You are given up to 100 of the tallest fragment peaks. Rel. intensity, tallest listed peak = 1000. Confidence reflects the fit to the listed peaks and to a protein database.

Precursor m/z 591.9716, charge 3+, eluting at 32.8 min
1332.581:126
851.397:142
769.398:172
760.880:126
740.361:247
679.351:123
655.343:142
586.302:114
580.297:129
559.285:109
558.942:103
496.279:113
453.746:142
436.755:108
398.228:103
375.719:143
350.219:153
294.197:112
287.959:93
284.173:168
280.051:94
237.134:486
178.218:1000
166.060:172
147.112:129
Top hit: VHLDK(+114.04)AQQNNVEHK (confidence 0.99)
Chemical formula: C74H120N26O25
Calculated mass: 1772.8918 Da
Error: +0.7 ppm
Backbone bonds with an ion: 7 of 13
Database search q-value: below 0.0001
Protein: Small ribosomal subunit protein eS7 (RPS7, P62081)
Organism: Homo sapiens
Measured neutral mass: 1772.893 Da
Order not fixed by the main ion series: V1-H2, K5-Q7, N9-E12
Assignments: 237.13: b2, 740.36: y6, 769.40: y12^2, 284.17: y2, 350.22: b3, 655.34: y10^2, 851.40: y7-NH3, 453.75: b7^2, 147.11: y1, 760.88: y12-NH3^2, 586.30: parent-NH3^3

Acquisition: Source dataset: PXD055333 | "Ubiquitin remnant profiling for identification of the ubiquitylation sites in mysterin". Source species: Homo sapiens. The study maps ubiquitylation sites in the ubiquitin ligase mysterin by ubiquitin remnant (K-ε-GG) profiling. HEK293T cells transiently expressed FLAG-tagged wild-type mysterin or its RING finger, RZ finger, ATPase, or combined mutants, or an empty mock control, each in duplicate. Sample details: strain: HEK293T; material: cells; genotype: mysterin wild type overexpression; extract: K-ε-GG ubiquitin remnant peptide enrichment. Proteins were digested with trypsin. Instrument = Orbitrap Fusion Lumos; fragmentation = HCD.